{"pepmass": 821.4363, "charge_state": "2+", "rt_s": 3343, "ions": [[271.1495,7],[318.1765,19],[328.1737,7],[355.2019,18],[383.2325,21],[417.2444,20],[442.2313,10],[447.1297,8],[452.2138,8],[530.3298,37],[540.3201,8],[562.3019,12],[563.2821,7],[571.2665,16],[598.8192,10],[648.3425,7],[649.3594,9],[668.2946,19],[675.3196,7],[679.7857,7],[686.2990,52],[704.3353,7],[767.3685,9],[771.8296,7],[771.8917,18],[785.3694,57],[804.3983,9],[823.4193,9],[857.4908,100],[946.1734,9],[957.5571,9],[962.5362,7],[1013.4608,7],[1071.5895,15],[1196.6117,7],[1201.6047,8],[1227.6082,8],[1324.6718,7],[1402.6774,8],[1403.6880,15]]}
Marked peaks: {"y3 +GNK": 318.1765, "y4 +V": 417.2444, "y5 +L": 530.3298, "y8 +PMV": 857.4908, "y10 +DV": 1071.5895, "b5": 571.2665, "b6 +D": 686.2990, "b7 +V": 785.3694, "b9 +PM": 1013.4608, "b12 +VLV": 1324.6718, "b6-H2O": 668.2946, "int PMVLV": 540.3201}
Proposed sequence: (+26.02)-VKDSDDVPMVLVGNK - unlikely, 30%
Measured neutral mass: 1640.858 Da

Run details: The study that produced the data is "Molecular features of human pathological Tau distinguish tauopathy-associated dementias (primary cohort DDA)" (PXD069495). Sampled organism(s): Homo sapiens. The sample: material: cerebral cortex; clinical group: chronic traumatic encephalopathy; extract: sarkosyl-insoluble fraction. Peptides were produced with trypsin as the protease. Instrument | timsTOF Pro.